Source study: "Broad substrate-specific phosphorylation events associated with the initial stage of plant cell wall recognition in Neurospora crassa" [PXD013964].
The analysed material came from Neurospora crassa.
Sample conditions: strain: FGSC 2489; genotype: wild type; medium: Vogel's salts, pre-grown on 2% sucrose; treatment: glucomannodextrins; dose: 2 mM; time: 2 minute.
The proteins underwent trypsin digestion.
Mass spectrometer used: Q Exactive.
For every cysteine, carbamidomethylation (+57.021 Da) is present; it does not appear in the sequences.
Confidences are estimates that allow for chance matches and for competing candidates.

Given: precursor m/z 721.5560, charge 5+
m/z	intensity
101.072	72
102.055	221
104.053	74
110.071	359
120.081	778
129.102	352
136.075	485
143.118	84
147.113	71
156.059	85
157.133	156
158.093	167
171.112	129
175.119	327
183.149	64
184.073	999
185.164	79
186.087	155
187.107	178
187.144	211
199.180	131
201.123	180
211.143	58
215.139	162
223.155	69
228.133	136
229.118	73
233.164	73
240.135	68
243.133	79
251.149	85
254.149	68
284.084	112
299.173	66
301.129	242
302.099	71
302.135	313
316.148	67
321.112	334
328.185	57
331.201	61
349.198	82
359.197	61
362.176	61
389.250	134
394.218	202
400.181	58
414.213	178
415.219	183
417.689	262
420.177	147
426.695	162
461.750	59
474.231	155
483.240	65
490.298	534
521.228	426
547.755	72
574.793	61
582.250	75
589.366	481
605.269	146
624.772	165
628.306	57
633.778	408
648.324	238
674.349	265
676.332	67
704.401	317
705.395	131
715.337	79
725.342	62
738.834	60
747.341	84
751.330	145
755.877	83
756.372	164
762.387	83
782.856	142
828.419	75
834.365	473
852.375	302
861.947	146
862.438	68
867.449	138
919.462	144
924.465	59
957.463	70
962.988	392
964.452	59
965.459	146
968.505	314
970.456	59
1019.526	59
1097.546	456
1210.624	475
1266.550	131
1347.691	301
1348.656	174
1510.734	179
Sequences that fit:
1. HHVMTFTIEDGLNALSDVIYHLETYDVTTIR | 0.90
Elemental formula: C161H247N41O51S | Matched intensity: 44% | Cleavages seen: 15 of 30 | Source protein: asparagine synthase (glutamine-hydrolyzing) (NCU04303, Q1K728) | Location: 325-355 | Measured neutral mass: 3602.744 Da
Labelled peaks: 102.055 is imm(E); 104.053 is imm(M); 110.071 is imm(H); 120.081 is imm(F); 136.075 is imm(Y); 158.093 is y1-NH3; 175.119 is y1; 299.173 is internal LNA; 302.099 is internal EDG; 302.135 is internal SDV; 316.148 is internal LSD; 328.185 is internal DVI; 389.250 is y3; 400.181 is internal DGLN; 414.213 is internal IYH; 415.219 is internal LSDV; 490.298 is y4; 589.366 is y5; 674.349 is y11^2; 704.401 is y6; 755.877 is y12^2; 861.947 is y14^2; 867.449 is y7; 919.462 is y15^2; 962.988 is y16^2; 968.505 is y8; 1019.526 is y17^2; 1097.546 is y9; 1210.624 is y10; 1347.691 is y11; 1510.734 is y12